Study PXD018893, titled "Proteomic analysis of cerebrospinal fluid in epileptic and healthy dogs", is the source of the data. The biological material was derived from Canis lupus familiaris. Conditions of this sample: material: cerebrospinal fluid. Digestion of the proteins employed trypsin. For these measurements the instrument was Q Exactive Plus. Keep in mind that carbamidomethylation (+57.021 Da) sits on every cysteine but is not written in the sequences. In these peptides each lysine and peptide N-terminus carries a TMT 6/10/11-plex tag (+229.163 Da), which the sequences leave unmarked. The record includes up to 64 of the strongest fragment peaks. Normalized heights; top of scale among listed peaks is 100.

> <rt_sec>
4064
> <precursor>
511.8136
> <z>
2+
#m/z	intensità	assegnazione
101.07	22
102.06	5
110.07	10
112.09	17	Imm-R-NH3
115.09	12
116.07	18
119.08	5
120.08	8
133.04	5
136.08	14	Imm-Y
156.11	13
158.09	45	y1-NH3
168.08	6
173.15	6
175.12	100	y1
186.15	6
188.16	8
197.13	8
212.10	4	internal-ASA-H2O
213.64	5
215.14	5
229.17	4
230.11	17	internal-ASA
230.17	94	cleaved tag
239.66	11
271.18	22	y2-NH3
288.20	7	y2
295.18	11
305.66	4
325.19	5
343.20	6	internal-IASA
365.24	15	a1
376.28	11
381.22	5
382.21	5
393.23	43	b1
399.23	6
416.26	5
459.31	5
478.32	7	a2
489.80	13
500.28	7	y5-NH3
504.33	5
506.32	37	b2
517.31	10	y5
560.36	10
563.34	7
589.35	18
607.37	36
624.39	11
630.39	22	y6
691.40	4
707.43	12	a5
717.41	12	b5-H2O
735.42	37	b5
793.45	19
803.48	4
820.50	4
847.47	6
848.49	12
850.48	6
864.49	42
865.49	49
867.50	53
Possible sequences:
- YIASAIR (confidence 80%)
- something unlisted (confidence 20%)